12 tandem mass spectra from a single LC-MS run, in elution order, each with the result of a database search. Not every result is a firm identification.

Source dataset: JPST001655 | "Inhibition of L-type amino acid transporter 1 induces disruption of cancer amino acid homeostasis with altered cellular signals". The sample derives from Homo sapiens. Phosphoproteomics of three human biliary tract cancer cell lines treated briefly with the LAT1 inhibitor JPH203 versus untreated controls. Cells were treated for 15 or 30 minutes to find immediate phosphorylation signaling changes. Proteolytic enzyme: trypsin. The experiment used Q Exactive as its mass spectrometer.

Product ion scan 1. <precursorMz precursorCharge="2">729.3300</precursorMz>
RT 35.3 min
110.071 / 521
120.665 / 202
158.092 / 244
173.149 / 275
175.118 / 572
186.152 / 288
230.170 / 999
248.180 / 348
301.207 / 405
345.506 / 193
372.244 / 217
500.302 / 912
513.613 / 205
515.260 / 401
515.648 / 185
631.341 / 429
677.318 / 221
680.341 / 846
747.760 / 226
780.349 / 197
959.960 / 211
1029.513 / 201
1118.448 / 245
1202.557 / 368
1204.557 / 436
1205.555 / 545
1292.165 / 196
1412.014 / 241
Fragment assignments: 175.118 = y1+ +R | 301.207 = b1+ +[TMT6plex]-A | 372.244 = b2+ +A | 500.302 = b3+ +Q | 631.341 = b4+ +M | 158.092 = y1-NH3+ | 680.341 = prec-H3PO4++ | 110.071 = imm(H) | 230.170 = cleaved tag
Possible identities:
1. [TMT6plex]-AAQMHS[Phospho]GYQR: 0.90
2. [TMT6plex]-AAQMHSGY[Phospho]QR: 0.05
Precursor mass error: -2.1 ppm
Bond coverage: 5 of 9
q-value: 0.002
Protein: RNA-binding protein 14 (RBM14, Q96PK6)

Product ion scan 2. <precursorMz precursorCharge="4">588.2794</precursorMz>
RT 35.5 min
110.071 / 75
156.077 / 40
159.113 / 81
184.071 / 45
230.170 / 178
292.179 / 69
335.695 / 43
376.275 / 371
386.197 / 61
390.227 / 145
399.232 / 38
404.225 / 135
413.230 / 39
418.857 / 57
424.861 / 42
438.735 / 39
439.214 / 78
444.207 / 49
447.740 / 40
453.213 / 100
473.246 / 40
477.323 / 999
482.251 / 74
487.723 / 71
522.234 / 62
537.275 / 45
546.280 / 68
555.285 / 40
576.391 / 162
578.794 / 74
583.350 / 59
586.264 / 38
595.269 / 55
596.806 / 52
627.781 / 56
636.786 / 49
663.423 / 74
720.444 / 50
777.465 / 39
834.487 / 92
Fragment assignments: 376.275 = y1+ +K[TMT6plex] | 477.323 = y2+ +T | 576.391 = y3+ +V | 663.423 = y4+ +S | 720.444 = y5+ +G | 777.465 = y6+ +G | 834.487 = y7+ +G | 453.213 = b6++ | 583.350 = b4-H3PO4+ | 292.179 = b4-H3PO4++ | 335.695 = b5-H3PO4++ | 404.225 = b6-H3PO4++ | 444.207 = b6-H2O++ | 487.723 = b7-H3PO4++ | 595.269 = b9-H3PO4++ | 110.071 = imm(H) | 230.170 = cleaved tag
Possible identities:
1. [TMT6plex]-GRAS[Phospho]SHS[Phospho]SQTQGGGSVTK[TMT6plex]: 0.40
2. [TMT6plex]-GRAS[Phospho]SHSS[Phospho]QTQGGGSVTK[TMT6plex]: 0.35
3. [TMT6plex]-GRAS[Phospho]SHSSQT[Phospho]QGGGSVTK[TMT6plex]: 0.15
Protein: Prelamin-A/C (LMNA, P02545)

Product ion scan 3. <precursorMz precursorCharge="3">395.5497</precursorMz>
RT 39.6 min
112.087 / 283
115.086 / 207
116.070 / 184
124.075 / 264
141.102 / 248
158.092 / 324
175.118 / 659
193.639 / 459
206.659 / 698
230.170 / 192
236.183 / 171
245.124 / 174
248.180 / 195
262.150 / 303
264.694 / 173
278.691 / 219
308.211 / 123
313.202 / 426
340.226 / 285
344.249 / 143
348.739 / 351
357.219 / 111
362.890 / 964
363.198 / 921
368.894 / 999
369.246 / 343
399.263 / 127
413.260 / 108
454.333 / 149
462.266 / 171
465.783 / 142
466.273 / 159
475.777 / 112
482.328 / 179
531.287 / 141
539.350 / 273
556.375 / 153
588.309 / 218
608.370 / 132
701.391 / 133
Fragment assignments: 175.118 = y1+ +R | 262.150 = y2+ +S | 363.198 = y3+ +T | 462.266 = y4+ +V | 193.639 = b1++ +[TMT6plex]-R | 556.375 = b3+ +IG | 278.691 = b3++ | 158.092 = y1-NH3+ | 245.124 = y2-NH3+ | 531.287 = y5-H3PO4+ | 588.309 = y6-H3PO4+ | 701.391 = y7-H3PO4+ | 482.328 = b2-NH3+ | 539.350 = b3-NH3+ | 313.202 = b4-H3PO4++ | 413.260 = b6-H3PO4++ | 362.890 = prec-H3PO4+++ | 112.087 = imm(R-NH3) | 230.170 = cleaved tag
Possible identities:
1. [TMT6plex]-RIGS[Phospho]VTSR: 0.99
Precursor mass error: -0.4 ppm
Bond coverage: 6 of 7
Protein: Plakophilin-4 (PKP4, Q99569)

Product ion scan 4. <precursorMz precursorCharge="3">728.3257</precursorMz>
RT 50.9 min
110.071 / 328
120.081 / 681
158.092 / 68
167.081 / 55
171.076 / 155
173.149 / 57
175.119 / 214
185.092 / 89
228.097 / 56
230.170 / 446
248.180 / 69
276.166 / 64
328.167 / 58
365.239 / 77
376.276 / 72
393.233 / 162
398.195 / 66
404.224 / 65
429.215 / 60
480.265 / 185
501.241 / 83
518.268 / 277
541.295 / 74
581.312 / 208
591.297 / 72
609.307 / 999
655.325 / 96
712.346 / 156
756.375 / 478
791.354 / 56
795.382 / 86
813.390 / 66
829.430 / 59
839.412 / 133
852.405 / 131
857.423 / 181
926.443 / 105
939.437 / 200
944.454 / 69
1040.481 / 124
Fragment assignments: 175.119 = y1+ +R | 276.166 = y2+ +T | 404.224 = y3+ +Q | 518.268 = y4+ +N | 655.325 = y5+ +H | 328.167 = y5++ | 712.346 = y6+ +G | 393.233 = b1+ +[TMT6plex]-Y | 480.265 = b2+ +S | 609.307 = b3+ +E | 756.375 = b4+ +F | 857.423 = b5+ +T | 944.454 = b6+ +S | 158.092 = y1-NH3+ | 501.241 = y4-NH3+ | 795.382 = y7-H3PO4+ | 398.195 = y7-H3PO4++ | 852.405 = y8-H3PO4+ | 939.437 = y9-H3PO4+ | 1040.481 = y10-H3PO4+ | 591.297 = b3-H2O+ | 839.412 = b5-H2O+ | 926.443 = b6-H2O+ | 365.239 = a1+ | 581.312 = a3+ | 829.430 = a5+ | 110.071 = imm(H) | 120.081 = imm(F) | 230.170 = cleaved tag
Possible identities:
1. [TMT6plex]-YSEFTSTTSGT[Phospho]GHNQTR: 0.95
Precursor mass error: +1.0 ppm
Bond coverage: 12 of 16
Protein: Adhesion G protein-coupled receptor E5 (ADGRE5, P48960)

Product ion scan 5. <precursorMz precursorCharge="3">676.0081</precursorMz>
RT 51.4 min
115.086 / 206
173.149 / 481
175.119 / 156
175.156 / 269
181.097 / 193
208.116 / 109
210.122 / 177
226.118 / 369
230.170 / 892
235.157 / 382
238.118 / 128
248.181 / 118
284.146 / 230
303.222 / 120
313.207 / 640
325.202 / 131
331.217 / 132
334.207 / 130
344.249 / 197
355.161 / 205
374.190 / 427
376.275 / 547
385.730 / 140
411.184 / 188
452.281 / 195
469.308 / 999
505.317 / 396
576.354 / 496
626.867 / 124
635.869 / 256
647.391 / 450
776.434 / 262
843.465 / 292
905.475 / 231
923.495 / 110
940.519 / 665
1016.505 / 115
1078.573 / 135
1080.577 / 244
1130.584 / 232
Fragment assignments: 376.275 = y1+ +K[TMT6plex] | 505.317 = y2+ +E | 576.354 = y3+ +A | 647.391 = y4+ +A | 776.434 = y5+ +E | 905.475 = y6+ +E | 1130.584 = y8+ +PQ | 284.146 = b2++ +[TMT6plex]-RT[Phospho] | 1016.505 = y7-NH3+ | 469.308 = b2-H3PO4+ | 235.157 = b2-H3PO4++ | 334.207 = b4-H3PO4++ | 374.190 = b4-H2O++ | 226.118 = int. PQ | 355.161 = int. PQE | 230.170 = cleaved tag
Possible identities:
1. [TMT6plex]-RT[Phospho]PTMPQEEAAEK[TMT6plex]: 0.98
Precursor mass error: +0.8 ppm
Bond coverage: 8 of 12
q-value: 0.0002
Protein: Isoform 2 of Cyclin-dependent kinase 12 (CDK12, Q9NYV4-2)

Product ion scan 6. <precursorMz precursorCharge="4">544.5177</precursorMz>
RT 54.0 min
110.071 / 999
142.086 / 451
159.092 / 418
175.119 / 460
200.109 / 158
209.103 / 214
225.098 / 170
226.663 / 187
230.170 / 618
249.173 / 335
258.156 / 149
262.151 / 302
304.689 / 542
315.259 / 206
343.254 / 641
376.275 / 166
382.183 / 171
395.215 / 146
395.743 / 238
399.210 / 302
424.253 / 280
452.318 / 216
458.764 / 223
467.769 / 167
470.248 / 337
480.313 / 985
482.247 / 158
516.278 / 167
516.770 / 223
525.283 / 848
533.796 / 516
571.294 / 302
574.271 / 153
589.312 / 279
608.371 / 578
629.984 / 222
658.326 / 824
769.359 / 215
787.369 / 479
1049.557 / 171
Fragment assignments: 175.119 = y1+ +R | 262.151 = y2+ +S | 399.210 = y3+ +H | 200.109 = y3++ | 470.248 = y4+ +A | 571.294 = y5+ +T | 658.326 = y6+ +S | 787.369 = y7+ +E | 343.254 = b1+ +[TMT6plex]-L | 480.313 = b2+ +H | 608.371 = b3+ +Q | 304.689 = b3++ | 574.271 = b8++ | 382.183 = y3-NH3+ | 769.359 = y7-H2O+ | 395.743 = b5-H3PO4++ | 424.253 = b6-H3PO4++ | 467.769 = b7-H3PO4++ | 1049.557 = b8-H3PO4+ | 525.283 = b8-H3PO4++ | 589.312 = b9-H3PO4++ | 315.259 = a1+ | 452.318 = a2+ | 209.103 = int. AH | 225.098 = int. HS | 110.071 = imm(H) | 230.170 = cleaved tag
Possible identities:
1. [TMT6plex]-LHQLS[Phospho]GSDQLESTAHSR: 0.95
Precursor mass error: +4.4 ppm
Bond coverage: 11 of 16
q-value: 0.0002
Protein: C-Jun-amino-terminal kinase-interacting protein 4 (SPAG9, O60271)

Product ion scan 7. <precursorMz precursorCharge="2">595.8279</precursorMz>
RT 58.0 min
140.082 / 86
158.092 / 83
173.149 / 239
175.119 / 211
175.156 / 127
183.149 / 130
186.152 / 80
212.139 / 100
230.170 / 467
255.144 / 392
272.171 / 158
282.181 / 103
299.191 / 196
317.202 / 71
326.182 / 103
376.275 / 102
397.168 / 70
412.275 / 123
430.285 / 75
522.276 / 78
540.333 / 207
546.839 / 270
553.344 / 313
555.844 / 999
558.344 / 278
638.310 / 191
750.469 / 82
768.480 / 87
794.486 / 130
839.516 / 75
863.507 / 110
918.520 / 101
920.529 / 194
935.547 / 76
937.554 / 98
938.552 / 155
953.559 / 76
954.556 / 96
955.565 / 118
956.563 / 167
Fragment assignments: 175.119 = y1+ +R | 272.171 = y2+ +P | 553.344 = y5+ +PLA | 794.486 = y7+ +LQ | 397.168 = b1+ +[TMT6plex]-S[Phospho] | 638.310 = b3+ +LQ | 158.092 = y1-NH3+ | 255.144 = y2-NH3+ | 326.182 = y3-NH3+ | 412.275 = b2-H3PO4+ | 540.333 = b3-H3PO4+ | 750.469 = b5-H3PO4+ | 546.839 = prec-H3PO4++ | 282.181 = int. PLA | 230.170 = cleaved tag
Possible identities:
1. [TMT6plex]-S[Phospho]LQPLAPR: 0.99
Precursor mass error: -0.9 ppm
Bond coverage: 4 of 7
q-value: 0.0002
Protein: Major vault protein (MVP, Q14764)

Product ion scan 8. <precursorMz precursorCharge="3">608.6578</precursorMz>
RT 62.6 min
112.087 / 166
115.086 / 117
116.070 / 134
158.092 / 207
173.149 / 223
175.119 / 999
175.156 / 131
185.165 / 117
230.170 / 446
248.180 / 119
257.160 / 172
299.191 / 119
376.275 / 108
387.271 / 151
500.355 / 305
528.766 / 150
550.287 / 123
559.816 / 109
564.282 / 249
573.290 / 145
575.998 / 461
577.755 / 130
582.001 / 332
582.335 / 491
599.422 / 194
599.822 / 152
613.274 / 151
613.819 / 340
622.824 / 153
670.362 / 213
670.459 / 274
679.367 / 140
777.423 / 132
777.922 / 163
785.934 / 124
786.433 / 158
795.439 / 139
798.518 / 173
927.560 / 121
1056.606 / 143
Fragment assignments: 175.119 = y1+ +R | 387.271 = y3+ +LV | 500.355 = y4+ +L | 599.422 = y5+ +V | 670.459 = y6+ +A | 798.518 = y7+ +Q | 927.560 = y8+ +E | 1056.606 = y9+ +E | 577.755 = b7++ | 613.274 = b8++ +A | 158.092 = y1-NH3+ | 257.160 = y2-NH3+ | 528.766 = b7-H3PO4++ | 564.282 = b8-H3PO4++ | 613.819 = b9-H3PO4++ | 670.362 = b10-H3PO4++ | 575.998 = prec-H3PO4+++ | 112.087 = imm(R-NH3) | 230.170 = cleaved tag
Possible identities:
1. [TMT6plex]-S[Phospho]QSREEQAVLLVR: 0.90
2. [TMT6plex]-SQS[Phospho]REEQAVLLVR: 0.10
Precursor mass error: +0.6 ppm
Bond coverage: 8 of 12
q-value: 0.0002
Protein: GAS2-like protein 1 (GAS2L1, Q99501)

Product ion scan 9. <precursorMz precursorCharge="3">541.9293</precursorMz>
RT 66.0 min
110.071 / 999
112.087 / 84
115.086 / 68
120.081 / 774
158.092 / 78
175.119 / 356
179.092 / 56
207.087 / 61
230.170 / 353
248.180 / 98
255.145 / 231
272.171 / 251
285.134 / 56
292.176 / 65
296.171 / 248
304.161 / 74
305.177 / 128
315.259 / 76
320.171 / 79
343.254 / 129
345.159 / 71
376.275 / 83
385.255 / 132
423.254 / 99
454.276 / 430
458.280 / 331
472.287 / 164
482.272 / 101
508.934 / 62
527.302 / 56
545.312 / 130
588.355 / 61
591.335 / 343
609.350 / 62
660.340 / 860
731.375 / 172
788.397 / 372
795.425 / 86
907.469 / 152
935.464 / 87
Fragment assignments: 175.119 = y1+ +R | 272.171 = y2+ +P | 385.255 = y3+ +L | 345.159 = y5++ +HS[Phospho] | 343.254 = b1+ +[TMT6plex]-L | 458.280 = b2+ +D | 545.312 = b3+ +S | 660.340 = b4+ +D | 731.375 = b5+ +A | 788.397 = b6+ +G | 935.464 = b7+ +F | 158.092 = y1-NH3+ | 255.145 = y2-NH3+ | 454.276 = y4-H3PO4+ | 591.335 = y5-H3PO4+ | 296.171 = y5-H3PO4++ | 795.425 = y7-H3PO4+ | 527.302 = b3-H2O+ | 315.259 = a1+ | 907.469 = a7+ | 285.134 = int. FH | 110.071 = imm(H) | 112.087 = imm(R-NH3) | 120.081 = imm(F) | 230.170 = cleaved tag
Possible identities:
1. [TMT6plex]-LDSDAGFHS[Phospho]LPR: 0.99
Precursor mass error: +0.2 ppm
Bond coverage: 10 of 11
Protein: NHS-like protein 1 (NHSL1, Q5SYE7)

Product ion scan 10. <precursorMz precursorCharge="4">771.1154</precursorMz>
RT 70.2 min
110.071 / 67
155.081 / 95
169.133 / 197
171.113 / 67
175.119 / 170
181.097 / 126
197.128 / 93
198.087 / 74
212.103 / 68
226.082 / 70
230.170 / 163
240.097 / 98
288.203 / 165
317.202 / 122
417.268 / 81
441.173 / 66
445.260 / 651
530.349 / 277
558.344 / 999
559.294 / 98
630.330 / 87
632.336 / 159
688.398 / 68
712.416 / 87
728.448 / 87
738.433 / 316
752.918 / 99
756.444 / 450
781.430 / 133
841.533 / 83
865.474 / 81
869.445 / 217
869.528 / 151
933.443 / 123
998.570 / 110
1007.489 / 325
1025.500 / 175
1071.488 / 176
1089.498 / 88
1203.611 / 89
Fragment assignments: 175.119 = y1+ +R | 288.203 = y2+ +L | 632.336 = y5+ +SQE | 933.443 = y8+ +PGM[Oxidation] | 317.202 = b1+ +[TMT6plex]-S | 445.260 = b2+ +Q | 558.344 = b3+ +L | 756.444 = b5+ +PT | 869.528 = b6+ +L | 998.570 = b7+ +E | 869.445 = y8-CH4SO+ | 1089.498 = y10-H3PO4+ | 738.433 = b5-H2O+ | 417.268 = a2+ | 530.349 = a3+ | 728.448 = a5+ | 841.533 = a6+ | 155.081 = int. PG | 169.133 = int. PV-CO | 197.128 = int. PV | 212.103 = int. NP | 230.170 = cleaved tag
Possible identities:
1. [TMT6plex]-SQLPTLEQDGGTQNPVSS[Phospho]PGM[Oxidation]SQELR: 0.75
2. [TMT6plex]-SQLPTLEQDGGTQNPVS[Phospho]SPGM[Oxidation]SQELR: 0.15
Protein: Transcriptional coactivator YAP1 (YAP1, P46937)

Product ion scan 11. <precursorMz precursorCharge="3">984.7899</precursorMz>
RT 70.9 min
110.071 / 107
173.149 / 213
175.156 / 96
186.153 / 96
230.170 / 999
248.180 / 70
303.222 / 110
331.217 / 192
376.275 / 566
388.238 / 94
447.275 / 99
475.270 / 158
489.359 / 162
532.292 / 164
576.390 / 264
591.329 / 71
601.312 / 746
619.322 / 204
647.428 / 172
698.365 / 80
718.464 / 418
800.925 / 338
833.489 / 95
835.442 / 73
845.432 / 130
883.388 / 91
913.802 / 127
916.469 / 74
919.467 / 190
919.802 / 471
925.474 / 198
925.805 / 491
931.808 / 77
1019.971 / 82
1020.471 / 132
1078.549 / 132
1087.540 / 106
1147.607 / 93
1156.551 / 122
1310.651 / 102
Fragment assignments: 376.275 = y1+ +K[TMT6plex] | 489.359 = y2+ +L | 576.390 = y3+ +S | 647.428 = y4+ +A | 718.464 = y5+ +A | 833.489 = y6+ +D | 1147.607 = y9+ +GEQ | 800.925 = y13++ | 331.217 = b1+ +[TMT6plex]-T | 388.238 = b2+ +G | 475.270 = b3+ +S | 532.292 = b4+ +G | 835.442 = y14-H3PO4++ | 1078.549 = y19-H3PO4++ | 601.312 = b5-H3PO4+ | 698.365 = b6-H3PO4+ | 845.432 = b7-H3PO4+ | 916.469 = b8-H3PO4+ | 1087.540 = b10-H3PO4+ | 303.222 = a1+ | 447.275 = a3+ | 230.170 = cleaved tag
Possible identities:
1. [TMT6plex]-TGSGS[Phospho]PFAGNS[Phospho]PAREGEQDAASLK[TMT6plex]: 0.99
Precursor mass error: +0.3 ppm
Bond coverage: 12 of 23
Protein: Zinc finger CCCH domain-containing protein 4 (ZC3H4, Q9UPT8)

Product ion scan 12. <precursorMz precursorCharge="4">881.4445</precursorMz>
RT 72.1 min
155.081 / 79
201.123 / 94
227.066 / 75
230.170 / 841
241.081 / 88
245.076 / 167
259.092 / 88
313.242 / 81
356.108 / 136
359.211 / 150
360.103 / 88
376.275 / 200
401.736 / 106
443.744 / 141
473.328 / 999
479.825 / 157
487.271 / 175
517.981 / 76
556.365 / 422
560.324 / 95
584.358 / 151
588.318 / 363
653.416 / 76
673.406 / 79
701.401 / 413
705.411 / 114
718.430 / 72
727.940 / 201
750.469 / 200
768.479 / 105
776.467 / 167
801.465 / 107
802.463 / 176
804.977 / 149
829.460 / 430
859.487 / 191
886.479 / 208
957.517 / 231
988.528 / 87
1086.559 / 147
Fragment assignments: 376.275 = y1+ +K[TMT6plex] | 473.328 = y2+ +P | 359.211 = b1+ +[TMT6plex]-E | 487.271 = b2+ +Q | 588.318 = b3+ +T | 701.401 = b4+ +L | 829.460 = b5+ +Q | 886.479 = b6+ +G | 957.517 = b7+ +A | 1086.559 = b8+ +E | 556.365 = y3-H3PO4+ | 653.416 = y4-H3PO4+ | 750.469 = y5-H3PO4+ | 727.940 = y9-H3PO4++ | 776.467 = y10-H3PO4++ | 804.977 = y11-H3PO4++ | 560.324 = a3+ | 673.406 = a4+ | 801.465 = a5+ | 155.081 = int. GP | 227.066 = int. ED-H2O | 241.081 = int. EE-H2O | 245.076 = int. ED | 259.092 = int. EE | 360.103 = int. DED | 705.411 = int. PSYK[TMT6plex] | 802.463 = int. PPSYK[TMT6plex] | 230.170 = cleaved tag
Possible identities:
1. [TMT6plex]-EQTLQGAEEDEDLEGPPSYK[TMT6plex]PPT[Phospho]PK[TMT6plex]: 0.98
Precursor mass error: +1.9 ppm
Bond coverage: 10 of 24
Protein: Nectin-2 (NECTIN2, Q92692)